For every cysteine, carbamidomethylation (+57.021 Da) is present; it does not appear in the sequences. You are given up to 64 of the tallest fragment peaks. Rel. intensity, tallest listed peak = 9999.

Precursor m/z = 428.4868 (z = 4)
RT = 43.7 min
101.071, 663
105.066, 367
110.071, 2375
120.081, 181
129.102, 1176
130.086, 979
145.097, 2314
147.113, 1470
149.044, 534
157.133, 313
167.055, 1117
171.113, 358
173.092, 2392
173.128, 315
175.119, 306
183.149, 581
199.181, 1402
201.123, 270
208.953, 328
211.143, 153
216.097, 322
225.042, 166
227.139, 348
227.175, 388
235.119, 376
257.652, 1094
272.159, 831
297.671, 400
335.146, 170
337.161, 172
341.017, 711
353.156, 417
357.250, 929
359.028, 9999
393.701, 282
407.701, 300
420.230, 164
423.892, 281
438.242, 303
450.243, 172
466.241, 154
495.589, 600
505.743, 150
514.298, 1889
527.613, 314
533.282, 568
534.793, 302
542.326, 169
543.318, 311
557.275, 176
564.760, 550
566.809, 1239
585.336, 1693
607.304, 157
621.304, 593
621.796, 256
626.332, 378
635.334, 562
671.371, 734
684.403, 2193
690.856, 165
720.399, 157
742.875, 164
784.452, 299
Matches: {"ILSQHPNHLQ[+0.9840]GQPIK": "favoured", "ILSQHPNHLQGQ[+0.9840]PIK": "outside chance"}
Organism: Mus musculus
Labelled peaks (best match):
immonium Q: 101.07
immonium H: 110.07
y1-H2O: 129.10
y1-NH3: 130.09
y1: 147.11
a2: 199.18
b2: 227.18
internal SQH-H2O: 335.15
internal SQH: 353.16
y3: 357.25
y11+++: 423.89
internal LSQH: 466.24
y13+++: 495.59
y14+++: 533.28
y5: 542.33
y10++: 566.81
y11++: 635.33
y6: 671.37
y12-NH3++: 690.86
y13++: 742.88
y7: 784.45

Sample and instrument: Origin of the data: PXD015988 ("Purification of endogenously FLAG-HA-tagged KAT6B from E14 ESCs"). Derived from Mus musculus. Protease for the digest: trypsin. MS instrument: Orbitrap Fusion Lumos | fragmentation: HCD.